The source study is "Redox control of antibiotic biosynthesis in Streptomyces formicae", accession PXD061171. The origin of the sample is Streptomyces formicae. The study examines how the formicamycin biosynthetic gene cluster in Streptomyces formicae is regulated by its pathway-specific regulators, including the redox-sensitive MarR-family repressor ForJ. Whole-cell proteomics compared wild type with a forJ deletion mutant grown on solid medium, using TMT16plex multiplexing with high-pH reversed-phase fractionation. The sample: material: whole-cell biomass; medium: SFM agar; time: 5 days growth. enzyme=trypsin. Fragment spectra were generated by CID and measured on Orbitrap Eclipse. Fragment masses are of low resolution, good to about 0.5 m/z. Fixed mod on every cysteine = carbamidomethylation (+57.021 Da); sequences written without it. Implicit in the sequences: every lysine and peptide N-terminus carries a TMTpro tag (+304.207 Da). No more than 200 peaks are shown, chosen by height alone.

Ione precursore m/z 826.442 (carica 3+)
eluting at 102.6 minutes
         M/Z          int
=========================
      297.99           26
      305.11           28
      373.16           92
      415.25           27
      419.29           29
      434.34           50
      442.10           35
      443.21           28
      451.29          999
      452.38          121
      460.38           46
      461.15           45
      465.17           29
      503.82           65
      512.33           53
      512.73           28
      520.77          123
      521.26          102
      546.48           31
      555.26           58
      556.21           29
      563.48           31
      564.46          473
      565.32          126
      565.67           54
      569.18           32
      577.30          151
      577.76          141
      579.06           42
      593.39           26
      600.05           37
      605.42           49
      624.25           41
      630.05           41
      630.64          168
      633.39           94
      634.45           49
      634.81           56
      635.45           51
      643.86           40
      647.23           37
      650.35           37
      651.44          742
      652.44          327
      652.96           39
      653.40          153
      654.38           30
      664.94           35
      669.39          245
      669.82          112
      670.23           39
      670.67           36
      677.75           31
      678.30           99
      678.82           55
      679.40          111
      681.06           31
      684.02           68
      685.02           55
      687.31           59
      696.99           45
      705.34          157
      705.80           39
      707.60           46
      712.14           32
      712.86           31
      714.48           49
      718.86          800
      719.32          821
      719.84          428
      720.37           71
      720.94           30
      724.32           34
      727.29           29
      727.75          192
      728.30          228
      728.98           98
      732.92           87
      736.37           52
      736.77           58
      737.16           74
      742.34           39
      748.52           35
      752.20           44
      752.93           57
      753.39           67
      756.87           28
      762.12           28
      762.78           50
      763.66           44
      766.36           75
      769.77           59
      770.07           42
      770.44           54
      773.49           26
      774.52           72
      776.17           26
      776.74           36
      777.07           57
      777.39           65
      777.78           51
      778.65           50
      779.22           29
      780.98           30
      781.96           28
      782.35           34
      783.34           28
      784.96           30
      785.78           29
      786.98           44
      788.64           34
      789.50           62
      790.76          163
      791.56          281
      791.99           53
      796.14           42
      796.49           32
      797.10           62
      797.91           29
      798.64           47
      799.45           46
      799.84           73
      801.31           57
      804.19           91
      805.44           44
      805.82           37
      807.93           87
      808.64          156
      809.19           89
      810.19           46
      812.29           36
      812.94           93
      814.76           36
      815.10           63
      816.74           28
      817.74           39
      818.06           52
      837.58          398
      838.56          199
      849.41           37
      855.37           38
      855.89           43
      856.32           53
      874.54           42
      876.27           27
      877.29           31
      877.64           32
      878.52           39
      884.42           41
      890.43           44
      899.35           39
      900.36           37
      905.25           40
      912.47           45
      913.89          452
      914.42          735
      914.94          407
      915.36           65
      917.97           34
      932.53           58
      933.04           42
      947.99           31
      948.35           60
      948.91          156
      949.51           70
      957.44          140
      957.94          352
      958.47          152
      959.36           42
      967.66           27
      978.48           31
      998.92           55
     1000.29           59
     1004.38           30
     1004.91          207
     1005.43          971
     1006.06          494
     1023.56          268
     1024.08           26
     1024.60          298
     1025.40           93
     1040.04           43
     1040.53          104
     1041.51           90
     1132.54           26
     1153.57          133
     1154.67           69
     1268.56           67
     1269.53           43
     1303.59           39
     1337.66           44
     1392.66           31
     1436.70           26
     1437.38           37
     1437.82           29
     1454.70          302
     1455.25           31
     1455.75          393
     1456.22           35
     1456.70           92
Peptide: TMNPEYIDSVWWSLK (prob. 0.99)
Intensity explained: 37%
Bond coverage: 9 of 14
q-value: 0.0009
Precursor neutral mass: 2476.304 Da
Order not fixed by the main ion series: T1-Y6
Annotated peaks: 451.29 y1, 719.32 y9^2, 718.86 b10-H2O^2, 651.44 y3, 564.46 y2, 913.89 b12^2 or y12^2, 837.58 y4, 957.94 b13^2, 652.44 y3 M+1, 1454.70 b10, 1023.56 y5, 669.39 b9-H2O^2, 728.30 b10^2, 838.56 y4 M+1, 577.30 b7^2, 1153.57 b7, 565.32 y2 M+1, 520.77 b6^2, 452.38 y1 M+1, 1040.53 b6, 678.30 b9^2, 633.39 b3-H2O or y3-H2O, 1154.67 b7 M+1, 1268.56 b8, 1269.53 b8 M+1, 1437.82 y9